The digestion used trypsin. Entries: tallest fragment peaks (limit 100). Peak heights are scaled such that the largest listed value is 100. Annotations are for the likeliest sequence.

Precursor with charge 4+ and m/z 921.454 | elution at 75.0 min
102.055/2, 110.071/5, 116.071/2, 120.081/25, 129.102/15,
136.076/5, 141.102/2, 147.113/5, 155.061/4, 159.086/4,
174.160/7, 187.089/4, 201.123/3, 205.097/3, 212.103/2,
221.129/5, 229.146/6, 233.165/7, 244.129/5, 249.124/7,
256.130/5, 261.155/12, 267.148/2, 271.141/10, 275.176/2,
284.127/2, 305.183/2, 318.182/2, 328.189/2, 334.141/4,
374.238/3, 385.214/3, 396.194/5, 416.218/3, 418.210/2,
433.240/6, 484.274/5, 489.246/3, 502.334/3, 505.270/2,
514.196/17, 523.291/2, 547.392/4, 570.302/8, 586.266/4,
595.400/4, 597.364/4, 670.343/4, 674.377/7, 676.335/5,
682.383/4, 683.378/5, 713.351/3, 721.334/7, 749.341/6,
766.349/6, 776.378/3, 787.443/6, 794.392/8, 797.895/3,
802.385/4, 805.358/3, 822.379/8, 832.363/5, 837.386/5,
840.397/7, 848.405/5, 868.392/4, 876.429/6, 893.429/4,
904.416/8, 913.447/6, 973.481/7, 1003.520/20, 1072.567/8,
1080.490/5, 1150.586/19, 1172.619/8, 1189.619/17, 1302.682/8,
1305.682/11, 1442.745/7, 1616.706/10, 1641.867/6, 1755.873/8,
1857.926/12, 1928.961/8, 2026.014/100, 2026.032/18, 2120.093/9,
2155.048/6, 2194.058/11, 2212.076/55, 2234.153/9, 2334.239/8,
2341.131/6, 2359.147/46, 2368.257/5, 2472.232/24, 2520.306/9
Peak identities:
ion	m/z
y1 +K	147.113
y3 +GT	305.183
y4 +Q	433.240
y5 +H	570.302
y6 +I	683.378
y11	1305.682
y12 +H	1442.745
y14 +AQ	1641.867
y16 +TN(deam)	1857.926
y17 +A	1928.961
y18 +P	2026.014
y19 +E	2155.048
y20 +G	2212.076
y21 +F	2359.147
y22 +L	2472.232
b3 +GNV	271.141
b4 +F	418.210
b5 +A	489.246
b7 +NY	766.349
y1-H2O	129.102
y2-NH3²⁺	116.071
y4-NH3	416.218
y20-H2O	2194.058
y21-H2O	2341.131
b6-NH3	586.266
b11-H2O	1080.490
internal SI	201.123
internal FG	205.097
internal VFA	318.182
internal FGE	334.141
imm(E)	102.055
imm(H)	110.071
imm(F)	120.081
imm(Y)	136.076
Ranking:
* GNVFANYSTGSILFGEPATN(deam)AQHSFFQLIHQGTK (prob. 45%)
* GNVFANYSTGSILFGEPATN(deam)AQHSFFQLLHQGTK (prob. 45%)